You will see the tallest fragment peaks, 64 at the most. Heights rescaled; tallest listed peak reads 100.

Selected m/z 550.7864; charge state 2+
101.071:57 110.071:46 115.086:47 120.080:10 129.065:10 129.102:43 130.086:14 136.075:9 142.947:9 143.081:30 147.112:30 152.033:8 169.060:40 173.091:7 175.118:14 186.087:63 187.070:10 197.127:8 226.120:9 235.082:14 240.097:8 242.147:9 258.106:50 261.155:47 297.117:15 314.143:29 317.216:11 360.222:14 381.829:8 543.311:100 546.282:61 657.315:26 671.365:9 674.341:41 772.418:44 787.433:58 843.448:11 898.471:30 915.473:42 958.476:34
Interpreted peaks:
  101.071 immonium Q
  129.102 y1-H2O
  130.086 y1-NH3
  147.112 y1
  169.060 b2-NH3
  186.087 b2
  187.070 GE internal
  242.147 QL internal
  261.155 y2
  297.117 b3-NH3
  314.143 b3
  360.222 y3
  546.282 y5
  657.315 y6-NH3
  674.341 y6
  787.433 y7
  898.471 y8-NH3
  915.473 y8
Candidates, best first: {"GQQLQGEVNK": "99%"}
Mods: none
Calculated monoisotopic mass: 1099.5622 Da
Explained intensity: 56%
Protein match: Amino acid ABC transporter, periplasmic amino acid-binding portion (VC_0010, Q9KVX8)
Residues: 214-223
Taxon: Vibrio cholerae
Precursor neutral mass: 1099.558 Da
Residues the ladder does not order: G1-Q2, G6-E7

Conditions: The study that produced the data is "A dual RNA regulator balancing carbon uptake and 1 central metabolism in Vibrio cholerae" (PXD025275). The origin of the sample is Vibrio cholerae O1 biovar El Tor str. N16961. Sample details: material: cell lysate immunoprecipitate; genotype: wild type with empty vector control; treatment: anti-FLAG pull-down; medium: LB; time: mid-log phase. Peptides were produced with trypsin as the protease. The peptide ions were fragmented by HCD; the mass spectrometer was Q Exactive Plus.